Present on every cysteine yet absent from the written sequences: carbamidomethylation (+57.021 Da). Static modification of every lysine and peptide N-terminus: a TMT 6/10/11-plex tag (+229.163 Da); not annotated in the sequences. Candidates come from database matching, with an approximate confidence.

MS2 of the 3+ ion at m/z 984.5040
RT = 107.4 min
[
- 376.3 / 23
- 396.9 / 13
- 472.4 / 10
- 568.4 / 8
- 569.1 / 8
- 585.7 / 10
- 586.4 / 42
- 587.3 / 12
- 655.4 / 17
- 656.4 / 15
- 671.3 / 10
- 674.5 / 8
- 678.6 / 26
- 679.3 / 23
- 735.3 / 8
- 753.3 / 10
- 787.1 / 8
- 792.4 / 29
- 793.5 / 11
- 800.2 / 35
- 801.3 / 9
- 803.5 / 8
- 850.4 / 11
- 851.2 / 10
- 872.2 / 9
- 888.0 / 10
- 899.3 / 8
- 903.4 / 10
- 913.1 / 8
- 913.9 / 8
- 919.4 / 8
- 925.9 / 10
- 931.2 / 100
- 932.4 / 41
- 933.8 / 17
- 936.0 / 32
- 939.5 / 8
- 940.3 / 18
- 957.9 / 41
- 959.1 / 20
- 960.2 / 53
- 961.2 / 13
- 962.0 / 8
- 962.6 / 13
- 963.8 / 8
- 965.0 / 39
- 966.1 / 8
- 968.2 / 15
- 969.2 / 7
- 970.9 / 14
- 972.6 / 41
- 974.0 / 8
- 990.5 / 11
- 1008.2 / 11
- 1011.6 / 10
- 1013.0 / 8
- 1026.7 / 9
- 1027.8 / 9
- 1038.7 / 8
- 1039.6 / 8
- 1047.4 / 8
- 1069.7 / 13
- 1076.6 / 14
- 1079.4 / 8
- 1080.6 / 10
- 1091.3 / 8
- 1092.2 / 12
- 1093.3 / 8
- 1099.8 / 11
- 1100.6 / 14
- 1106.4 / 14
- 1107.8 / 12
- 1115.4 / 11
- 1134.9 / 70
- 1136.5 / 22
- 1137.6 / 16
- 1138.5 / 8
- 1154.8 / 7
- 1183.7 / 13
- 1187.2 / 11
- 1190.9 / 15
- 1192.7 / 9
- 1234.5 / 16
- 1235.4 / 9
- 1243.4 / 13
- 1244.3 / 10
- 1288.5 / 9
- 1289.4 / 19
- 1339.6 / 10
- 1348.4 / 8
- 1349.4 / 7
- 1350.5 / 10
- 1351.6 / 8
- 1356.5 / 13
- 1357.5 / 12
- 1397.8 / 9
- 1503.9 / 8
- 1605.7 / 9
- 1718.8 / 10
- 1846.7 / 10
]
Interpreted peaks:
- 376.3: y1 +K
- 586.4: y3 +PL
- 753.3: y4 +S(ph)
- 1106.4: y7 +SEH
- 1234.5: y9 +GA
- 919.4: y14++
- 962.6: y15++ +S
- 1076.6: y17++ +MP
- 671.3: b4
- 800.2: b5 +E
- 931.2: b6 +M
- 1115.4: b8 +PS
- 1243.4: b9 +Q
- 1356.5: b10 +L
- 1503.9: b11 +F
- 888.0: b14++ +TLG
- 1183.7: b19++
- 1288.5: b21++ +PL
- 568.4: y3-H2O
- 655.4: y4-H3PO4
- 735.3: y4-H2O
- 792.4: y5-H3PO4
- 396.9: y5-H3PO4++
- 1079.4: y8-H3PO4
- 1136.5: y9-H3PO4
- 1092.2: y18-H3PO4++
- 1339.6: b10-NH3
- 850.4: b13-H2O++
- 957.9: b16-H2O++
- 1134.9: b19-H3PO4++
- 903.4: a6
- 587.3: y3 13C
- 793.5: y5-H3PO4 13C
- 801.3: b5 13C
- 932.4: b6 13C
- 1137.6: y9-H3PO4 13C
- 1235.4: y9 13C
- 1244.3: b9 13C
- 1357.5: b10 13C
Peptide call: LEAQEMPSQLFTLGASEHS(ph)PLK, probability 90%; LEAQEMPSQLFTLGAS(ph)EHSPLK, probability 5%
Chemical formula: C122[13C]8H210N29[15N]2O42PS | Calculated monoisotopic mass: 2950.4917 Da | Precursor mass error: -0.5 ppm | From protein: Nectin-2 (NECTIN2, Q92692) | Order taken from the database: L1-Q4, T12-L13, S16-H18, P20-L21

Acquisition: Sample: Homo sapiens. Sample conditions: strain: HEK293T; material: cells; extract: phosphopeptide enrichment (Fe-NTA); fraction: 1. Cleavage enzyme: trypsin. Mass spectrometer Orbitrap Fusion Lumos, fragmentation CID. The fragment scans are low resolution (about ±0.5 m/z).